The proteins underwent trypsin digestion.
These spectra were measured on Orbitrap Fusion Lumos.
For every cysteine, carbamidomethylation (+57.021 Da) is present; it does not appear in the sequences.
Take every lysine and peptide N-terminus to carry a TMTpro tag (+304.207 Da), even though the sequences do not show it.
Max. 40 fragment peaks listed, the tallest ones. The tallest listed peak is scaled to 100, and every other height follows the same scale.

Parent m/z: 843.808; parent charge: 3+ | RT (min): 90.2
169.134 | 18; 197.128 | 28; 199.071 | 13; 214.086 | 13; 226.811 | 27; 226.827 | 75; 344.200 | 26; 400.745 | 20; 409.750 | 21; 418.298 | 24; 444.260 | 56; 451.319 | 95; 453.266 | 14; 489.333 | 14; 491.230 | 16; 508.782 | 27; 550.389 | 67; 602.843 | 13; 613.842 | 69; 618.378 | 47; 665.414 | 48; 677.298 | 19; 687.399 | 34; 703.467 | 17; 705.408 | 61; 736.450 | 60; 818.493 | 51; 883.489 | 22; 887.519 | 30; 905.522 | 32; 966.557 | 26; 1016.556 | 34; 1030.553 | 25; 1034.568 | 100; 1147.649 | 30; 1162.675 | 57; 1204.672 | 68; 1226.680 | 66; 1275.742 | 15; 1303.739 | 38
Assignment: LAESLSEIGVPVFM(ox)ADVK, probability 99%
Mods: oxidation on M14
Share of listed intensity explained: 79%
Bonds covered: 16 of 17
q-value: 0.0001
Order taken from the database: P11-V12
Fragment annotation: 451.319: y1, 550.389: y2, 665.414: y3, 736.450: y4, 883.489: y5, 1030.553: y6, 1226.680: y8, 613.842: y8 2+, 418.298: b1, 489.333: b2, 618.378: b3, 705.408: b4, 818.493: b5, 905.522: b6, 1034.568: b7, 1147.649: b8, 1204.672: b9, 1303.739: b10, 966.557: y6-CH4SO, 1162.675: y8-CH4SO, 687.399: b4-H2O, 887.519: b6-H2O, 1016.556: b7-H2O, 1275.742: a10, 169.134: int(VP-CO), 197.128: int(VP), 491.230: int(PVFM(ox)), 677.298: int(PVFM(ox)AD)